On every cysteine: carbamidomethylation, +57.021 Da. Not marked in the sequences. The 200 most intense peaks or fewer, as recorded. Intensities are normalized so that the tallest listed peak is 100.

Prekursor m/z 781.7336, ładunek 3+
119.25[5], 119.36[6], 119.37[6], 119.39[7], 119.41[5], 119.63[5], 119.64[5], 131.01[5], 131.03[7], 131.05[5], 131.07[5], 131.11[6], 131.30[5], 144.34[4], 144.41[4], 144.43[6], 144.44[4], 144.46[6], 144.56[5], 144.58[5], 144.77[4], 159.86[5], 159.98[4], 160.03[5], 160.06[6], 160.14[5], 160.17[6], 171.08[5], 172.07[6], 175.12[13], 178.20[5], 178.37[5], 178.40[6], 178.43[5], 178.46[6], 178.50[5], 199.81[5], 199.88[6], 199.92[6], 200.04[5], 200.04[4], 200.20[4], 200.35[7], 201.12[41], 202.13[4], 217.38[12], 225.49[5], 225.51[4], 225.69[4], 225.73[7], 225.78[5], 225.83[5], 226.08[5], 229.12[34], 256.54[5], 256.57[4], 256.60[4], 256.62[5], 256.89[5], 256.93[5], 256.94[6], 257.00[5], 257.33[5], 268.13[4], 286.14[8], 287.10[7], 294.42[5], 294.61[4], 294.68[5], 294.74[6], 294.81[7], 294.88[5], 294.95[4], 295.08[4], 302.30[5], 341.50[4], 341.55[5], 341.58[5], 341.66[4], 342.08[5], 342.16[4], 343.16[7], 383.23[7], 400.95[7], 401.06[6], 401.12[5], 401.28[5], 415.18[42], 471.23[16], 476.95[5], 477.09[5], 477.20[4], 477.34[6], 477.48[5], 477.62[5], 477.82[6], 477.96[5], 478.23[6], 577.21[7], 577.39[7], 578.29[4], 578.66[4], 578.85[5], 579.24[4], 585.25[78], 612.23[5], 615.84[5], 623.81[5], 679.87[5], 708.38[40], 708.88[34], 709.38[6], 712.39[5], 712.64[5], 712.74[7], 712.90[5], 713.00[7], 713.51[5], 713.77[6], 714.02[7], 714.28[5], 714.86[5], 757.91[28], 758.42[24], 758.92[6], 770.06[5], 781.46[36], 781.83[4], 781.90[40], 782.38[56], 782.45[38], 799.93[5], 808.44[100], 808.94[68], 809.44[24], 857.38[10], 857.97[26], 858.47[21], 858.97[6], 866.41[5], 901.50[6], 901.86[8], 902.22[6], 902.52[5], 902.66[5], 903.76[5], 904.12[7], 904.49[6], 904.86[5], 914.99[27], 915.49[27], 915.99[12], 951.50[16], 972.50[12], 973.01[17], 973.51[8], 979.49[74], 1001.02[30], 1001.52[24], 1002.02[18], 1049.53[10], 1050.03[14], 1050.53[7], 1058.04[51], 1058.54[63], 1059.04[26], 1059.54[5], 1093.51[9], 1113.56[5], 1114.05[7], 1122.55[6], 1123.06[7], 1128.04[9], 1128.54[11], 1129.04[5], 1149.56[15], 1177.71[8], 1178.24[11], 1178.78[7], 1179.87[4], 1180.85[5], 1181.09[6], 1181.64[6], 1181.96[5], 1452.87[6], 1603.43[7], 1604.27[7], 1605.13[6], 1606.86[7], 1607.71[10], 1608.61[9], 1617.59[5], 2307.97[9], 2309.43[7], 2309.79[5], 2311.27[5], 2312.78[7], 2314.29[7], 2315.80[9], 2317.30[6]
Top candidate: VENGDNVTVGQCRPLSK(+114.04)TVR
Chance of being right: 99%
Competing matches: none close
Modified residues: a diglycine remnant of ubiquitin on K17
Error: +1.2 ppm
Share of listed intensity explained: 41%
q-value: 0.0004
Source protein: 40s ribosomal protein s11 (A0A0F7SWC9)
Taxon: Phaffia rhodozyma
Precursor neutral mass: 2342.179 Da
Order taken from the database: C12-V19
What each peak is:
| m/z | ion |
|---|---|
| 175.12 | y1 |
| 201.12 | a2 |
| 202.13 | a2 13C |
| 229.12 | b2 |
| 287.10 | int. NGD |
| 343.16 | b3 |
| 612.23 | b6-NH3 |
| 615.84 | y9^2 |
| 679.87 | y10^2 |
| 708.38 | y11^2 |
| 708.88 | y11^2 13C |
| 709.38 | y11^2 13C2 |
| 757.91 | y12^2 |
| 758.42 | y12^2 13C |
| 758.92 | y12^2 13C2 |
| 799.93 | y13-NH3^2 |
| 808.44 | y13^2 |
| 808.94 | y13^2 13C |
| 809.44 | y13^2 13C2 |
| 857.97 | y14^2 |
| 858.47 | y14^2 13C |
| 858.97 | y14^2 13C2 |
| 914.99 | y15^2 |
| 915.49 | y15^2 13C |
| 915.99 | y15^2 13C2 |
| 972.50 | y16^2 |
| 973.01 | y16^2 13C |
| 973.51 | y16^2 13C2 |
| 1001.02 | y17^2 |
| 1001.52 | y17^2 13C |
| 1002.02 | y17^2 13C2 |
| 1049.53 | y18-NH3^2 |
| 1050.03 | y18-NH3^2 13C |
| 1050.53 | y18-NH3^2 13C2 |
| 1058.04 | y18^2 |
| 1058.54 | y18^2 13C |
| 1059.04 | y18^2 13C2 |
| 1059.54 | y18^2 13C3 |
| 1113.56 | y19-H2O^2 |
| 1114.05 | y19-NH3^2 |
| 1122.55 | y19^2 |
| 1123.06 | y19^2 13C |

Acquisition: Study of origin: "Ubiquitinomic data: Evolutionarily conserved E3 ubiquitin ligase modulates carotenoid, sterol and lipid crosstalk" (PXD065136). The sample was sourced from Phaffia rhodozyma. The protein sample was treated with trypsin for digestion. Recorded with HCD fragmentation (instrument: Q Exactive HF-X).